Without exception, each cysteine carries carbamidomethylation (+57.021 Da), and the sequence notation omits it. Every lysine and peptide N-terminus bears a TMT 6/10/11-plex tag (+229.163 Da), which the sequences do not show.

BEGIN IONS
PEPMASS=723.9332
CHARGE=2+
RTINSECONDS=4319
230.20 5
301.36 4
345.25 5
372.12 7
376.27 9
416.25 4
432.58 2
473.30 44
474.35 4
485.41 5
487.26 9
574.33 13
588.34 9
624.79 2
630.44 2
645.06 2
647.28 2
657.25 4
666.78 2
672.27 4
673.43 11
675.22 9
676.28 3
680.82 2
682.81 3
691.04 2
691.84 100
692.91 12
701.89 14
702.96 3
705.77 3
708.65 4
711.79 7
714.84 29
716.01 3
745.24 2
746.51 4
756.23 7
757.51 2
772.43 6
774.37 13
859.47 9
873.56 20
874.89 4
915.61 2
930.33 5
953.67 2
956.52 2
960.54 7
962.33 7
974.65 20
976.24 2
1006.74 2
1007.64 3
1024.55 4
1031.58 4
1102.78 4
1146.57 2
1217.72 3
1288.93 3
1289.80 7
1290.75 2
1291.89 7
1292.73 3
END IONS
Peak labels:
376.27: y1
416.25: b2
473.30: y2
474.35: y2 isotope
487.26: b3
574.33: b4
657.25: b5-H2O
675.22: b5
676.28: b5 isotope
714.84: precursor-H2O++
772.43: y5
873.56: y6
956.52: b8-H2O
960.54: y7
974.65: b8
1031.58: y8
Top candidate: EGASTSVIPK
How sure: uncertain, 55%
Runners-up: EGASTVSIPK (uncertain, 45%)
Two adjacent residues could be the other way round.

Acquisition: Biological source: Paratrimastix pyriformis. The sample: material: cells; tmt channels: differential centrifugation subcellular fractions (LOPIT). Proteins were cut into peptides with trypsin. The fragmentation method was CID, and the measurements were made on Orbitrap Fusion. MS2 resolution: low (0.5 m/z tolerance).